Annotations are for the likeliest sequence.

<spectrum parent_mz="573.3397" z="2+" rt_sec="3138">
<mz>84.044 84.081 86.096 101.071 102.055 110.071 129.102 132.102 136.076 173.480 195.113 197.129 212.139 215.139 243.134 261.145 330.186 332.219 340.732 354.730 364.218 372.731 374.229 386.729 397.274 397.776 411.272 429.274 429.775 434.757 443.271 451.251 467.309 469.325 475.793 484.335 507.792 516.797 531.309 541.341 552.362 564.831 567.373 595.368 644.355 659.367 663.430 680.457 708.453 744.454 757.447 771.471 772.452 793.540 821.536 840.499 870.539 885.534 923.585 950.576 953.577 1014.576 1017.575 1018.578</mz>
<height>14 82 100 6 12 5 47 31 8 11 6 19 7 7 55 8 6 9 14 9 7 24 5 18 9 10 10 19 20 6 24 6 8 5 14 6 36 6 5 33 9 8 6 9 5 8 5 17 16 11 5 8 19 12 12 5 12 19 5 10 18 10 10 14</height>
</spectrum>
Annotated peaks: 132.102 (y1 +L), 261.145 (y2 +E), 374.229 (y3 +L), 771.471 (y6 +RQI), 870.539 (y7 +V), 1017.575 (y8 +M[Oxidation]), 531.309 (b4), 659.367 (b5 +Q), 330.186 (b5(2+)), 772.452 (b6 +I), 386.729 (b6(2+)), 885.534 (b7 +L), 443.271 (b7(2+)), 1014.576 (b8 +E), 507.792 (b8(2+)), 243.134 (y2-H2O), 953.577 (y8-CH4SO), 212.139 (b2-CH4SO), 467.309 (b4-CH4SO), 595.368 (b5-CH4SO), 708.453 (b6-CH4SO), 821.536 (b7-CH4SO), 434.757 (b7-NH3(2+)), 950.576 (b8-CH4SO), 744.454 (a6), 541.341 (precursor-CH4SO(2+)), 564.831 (precursor-NH3(2+)), 84.044 (imm. E-H2O), 84.081 (imm. K-NH3), 86.096 (imm. L/I), 101.071 (imm. Q), 102.055 (imm. E)
Peptide: KM[Oxidation]VRQILEL (secure)
Modifications: oxidation on M2; Chemical formula: C50H92N14O14S; Calculated mass: 1144.6638 Da; Precursor mass error: +0.9 ppm; Matched intensity: 64%; Bond coverage: 8 of 8; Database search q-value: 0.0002; Taxon: Homo sapiens; Precursor neutral mass: 1144.665 Da; Order not shown by the fragments: none

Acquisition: Species sampled: Homo sapiens. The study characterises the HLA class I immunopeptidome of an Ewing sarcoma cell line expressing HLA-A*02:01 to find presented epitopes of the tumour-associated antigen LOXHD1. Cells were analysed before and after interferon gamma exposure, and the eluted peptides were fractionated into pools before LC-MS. Conditions of this sample: run type: fraction series; strain: SK-N-MC expressing HLA-A*02:01; material: cells; health: Ewing sarcoma; treatment: interferon gamma; dose: 100 IU/mL; time: 24 h; extract: HLA class I peptides (bb7.2 immunoprecipitation); fraction: 4. Digestion protocol: none (no protease). The mass spectrometer used was Orbitrap Fusion, with HCD as the fragmentation method.